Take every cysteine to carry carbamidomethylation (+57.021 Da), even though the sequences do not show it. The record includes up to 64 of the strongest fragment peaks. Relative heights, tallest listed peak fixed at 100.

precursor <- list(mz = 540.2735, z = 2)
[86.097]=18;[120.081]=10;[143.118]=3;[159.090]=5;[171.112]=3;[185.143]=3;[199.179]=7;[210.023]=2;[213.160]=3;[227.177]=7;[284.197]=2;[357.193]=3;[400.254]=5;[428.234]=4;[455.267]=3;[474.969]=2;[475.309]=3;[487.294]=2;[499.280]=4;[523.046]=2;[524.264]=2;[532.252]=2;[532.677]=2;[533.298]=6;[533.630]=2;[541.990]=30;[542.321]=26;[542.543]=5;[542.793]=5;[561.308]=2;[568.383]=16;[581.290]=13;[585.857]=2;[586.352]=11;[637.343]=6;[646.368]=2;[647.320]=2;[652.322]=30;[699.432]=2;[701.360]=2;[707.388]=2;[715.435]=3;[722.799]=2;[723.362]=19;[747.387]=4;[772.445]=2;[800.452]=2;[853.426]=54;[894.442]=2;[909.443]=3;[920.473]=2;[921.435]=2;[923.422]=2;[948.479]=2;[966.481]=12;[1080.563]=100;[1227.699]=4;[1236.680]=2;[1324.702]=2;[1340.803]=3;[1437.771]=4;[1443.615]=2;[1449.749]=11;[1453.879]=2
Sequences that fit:
1. LGWAAGMAFR, probability 0.99
Chemical formula: C50H74N14O11S
Precursor error: -5.3 ppm
Bond coverage: 5 of 9
Matched peaks:
  524.264 y4
  581.290 y5
  652.322 y6
  723.362 y7
  909.443 y8
  171.112 b2
  357.193 b3
  428.234 b4
  143.118 a2
  86.097 immonium L/I
  120.081 immonium F
  159.090 immonium W

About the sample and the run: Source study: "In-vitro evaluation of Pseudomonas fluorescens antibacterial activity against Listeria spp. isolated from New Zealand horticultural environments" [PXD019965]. The sample material stems from Pseudomonas fluorescens. Sample conditions: material: cells; medium: BHI broth; time: 24 h growth; extract: whole-cell lysate, tryptic digest. Digest: trypsin. Data were collected on TripleTOF 6600.